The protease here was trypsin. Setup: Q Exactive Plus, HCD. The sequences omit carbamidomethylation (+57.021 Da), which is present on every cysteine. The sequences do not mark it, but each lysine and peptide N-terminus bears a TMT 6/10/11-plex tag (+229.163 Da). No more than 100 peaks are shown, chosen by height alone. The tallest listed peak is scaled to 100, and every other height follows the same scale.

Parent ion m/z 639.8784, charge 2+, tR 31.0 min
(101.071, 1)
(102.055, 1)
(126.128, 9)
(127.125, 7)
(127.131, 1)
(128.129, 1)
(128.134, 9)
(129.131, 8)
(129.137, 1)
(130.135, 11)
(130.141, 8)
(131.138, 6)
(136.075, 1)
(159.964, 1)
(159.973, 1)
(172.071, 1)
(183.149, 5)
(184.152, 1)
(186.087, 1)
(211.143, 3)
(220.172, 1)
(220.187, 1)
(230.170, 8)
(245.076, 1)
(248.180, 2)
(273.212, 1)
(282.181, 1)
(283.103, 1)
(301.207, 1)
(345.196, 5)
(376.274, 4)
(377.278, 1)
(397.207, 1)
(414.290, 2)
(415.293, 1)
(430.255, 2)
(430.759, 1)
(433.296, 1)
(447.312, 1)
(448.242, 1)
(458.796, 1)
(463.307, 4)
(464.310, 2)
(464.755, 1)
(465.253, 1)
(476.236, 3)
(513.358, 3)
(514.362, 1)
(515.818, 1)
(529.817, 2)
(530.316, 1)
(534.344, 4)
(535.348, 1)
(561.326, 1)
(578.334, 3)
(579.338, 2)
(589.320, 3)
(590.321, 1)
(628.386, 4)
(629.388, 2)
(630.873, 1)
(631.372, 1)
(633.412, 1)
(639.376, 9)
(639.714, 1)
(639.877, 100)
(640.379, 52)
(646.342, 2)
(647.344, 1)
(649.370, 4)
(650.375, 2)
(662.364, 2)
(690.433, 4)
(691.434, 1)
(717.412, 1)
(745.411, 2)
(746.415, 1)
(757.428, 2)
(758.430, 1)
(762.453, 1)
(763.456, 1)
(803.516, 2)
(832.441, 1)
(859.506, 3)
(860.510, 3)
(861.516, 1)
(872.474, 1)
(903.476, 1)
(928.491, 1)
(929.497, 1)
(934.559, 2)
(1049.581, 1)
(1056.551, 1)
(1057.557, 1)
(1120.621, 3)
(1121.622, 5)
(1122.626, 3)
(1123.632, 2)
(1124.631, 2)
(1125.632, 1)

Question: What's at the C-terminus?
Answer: Lysine, symbol K.

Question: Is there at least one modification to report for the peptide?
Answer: No modification to report.

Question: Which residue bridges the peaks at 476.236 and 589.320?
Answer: The distance between the peaks is 113.084, which fits the residue mass of leucine or isoleucine (L/I), 113.084.

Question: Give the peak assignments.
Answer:
376.274: y1 +K
447.312: y2 +A
534.344: y3 +S
633.412: y4 +V
690.433: y5 +G
803.516: y6 +L
934.559: y7 +M
345.196: b1 +D
476.236: b2 +M
589.320: b3 +L
646.342: b4 +G
745.411: b5 +V
832.441: b6 +S
903.476: b7 +A
448.242: a2
561.326: a3
717.412: a5
630.873: parent-18^2
639.877: parent^2
230.170: tag ion
126.128: reporter
127.125: reporter
127.131: reporter
128.129: reporter
128.134: reporter
129.131: reporter
129.137: reporter
130.135: reporter
130.141: reporter
131.138: reporter
377.278: y1 M+1
535.348: y3 M+1
590.321: b3 M+1
631.372: parent-18^2 M+1
640.379: parent^2 M+1
647.344: b4 M+1
691.434: y5 M+1
746.415: b5 M+1

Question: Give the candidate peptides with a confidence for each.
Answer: DMLGVSAK
P(correct): 0.99
Likely interfering peptide: ALVDENGQPLADSK, charge 3, m/z 639.02; its peaks: b2 414.290, y2 463.307, b3 513.358, y3 578.334, b4 628.386, y4 649.370, b5 757.428, y5 762.453, y6 859.506, b7 928.491, b8 1056.551